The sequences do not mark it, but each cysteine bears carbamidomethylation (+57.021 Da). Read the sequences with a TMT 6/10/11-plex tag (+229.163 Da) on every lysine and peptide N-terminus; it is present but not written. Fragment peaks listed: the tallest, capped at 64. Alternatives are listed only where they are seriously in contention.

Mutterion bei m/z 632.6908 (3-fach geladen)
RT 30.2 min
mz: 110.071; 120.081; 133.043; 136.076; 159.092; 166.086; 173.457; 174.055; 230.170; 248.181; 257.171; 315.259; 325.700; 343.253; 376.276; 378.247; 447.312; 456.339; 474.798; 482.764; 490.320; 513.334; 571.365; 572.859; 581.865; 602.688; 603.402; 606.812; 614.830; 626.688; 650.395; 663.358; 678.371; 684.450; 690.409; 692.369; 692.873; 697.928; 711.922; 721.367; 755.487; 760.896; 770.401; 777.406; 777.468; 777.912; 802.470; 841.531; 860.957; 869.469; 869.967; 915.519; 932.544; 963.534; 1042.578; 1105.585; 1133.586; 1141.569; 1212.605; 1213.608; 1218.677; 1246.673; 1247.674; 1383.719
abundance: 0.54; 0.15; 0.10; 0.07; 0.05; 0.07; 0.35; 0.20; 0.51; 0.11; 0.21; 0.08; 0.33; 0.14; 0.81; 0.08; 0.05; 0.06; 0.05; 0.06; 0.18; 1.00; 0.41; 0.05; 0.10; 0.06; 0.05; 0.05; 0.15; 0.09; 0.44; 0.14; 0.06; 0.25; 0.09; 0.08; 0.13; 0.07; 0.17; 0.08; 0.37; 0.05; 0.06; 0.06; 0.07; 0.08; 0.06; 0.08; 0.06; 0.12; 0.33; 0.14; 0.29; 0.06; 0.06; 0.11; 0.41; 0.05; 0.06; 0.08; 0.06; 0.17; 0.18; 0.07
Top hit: LLDIACW[+31.9898]IHHK, probability 90%
Modifications: dioxidation on W7
Elemental formula: C81[13C]8H140N20[15N]2O21S
Precursor mass error: +0.7 ppm
Matched intensity: 69%
Bond coverage: 10 of 10
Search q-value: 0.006
Source protein: Cathepsin D (CTSD, P07339)
Protein positions: 112-122
Protein's organism: Homo sapiens
Residues whose order the peaks leave open: none
Fragment annotation: y2 = 513.334, y1 = 376.276, imm. H = 110.071, cleaved tag = 230.170, y3 = 650.395, b3 = 571.365, b7 = 1133.586, b5 = 755.487, y3^2 = 325.700, b4 = 684.450, y2^2 = 257.171, b8+i = 1247.674, b8 = 1246.673, b6 = 915.519, y8^2 = 663.358, b1 = 343.253, b9^2+i = 692.873, a7 = 1105.585, imm. C(cam) = 133.043, precursor-H2O^3 = 626.688, y7+i = 1213.608, b9^2 = 692.369, y10^2+i = 777.912, a1 = 315.259, b9 = 1383.719, y10^2 = 777.406, y5-NH3^2 = 482.764, b2 = 456.339, y7 = 1212.605, a8 = 1218.677, y6 = 1141.569, imm. W = 159.092, y7^2 = 606.812, b10^2 = 760.896

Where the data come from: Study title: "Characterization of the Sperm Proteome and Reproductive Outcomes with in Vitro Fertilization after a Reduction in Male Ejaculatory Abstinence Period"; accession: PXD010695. Species of origin: Homo sapiens. Recorded for this sample: material: sperm from semen; clinical group: normal. The enzyme used for digestion was trypsin. The spectra come from Orbitrap Fusion, and fragmentation was by HCD.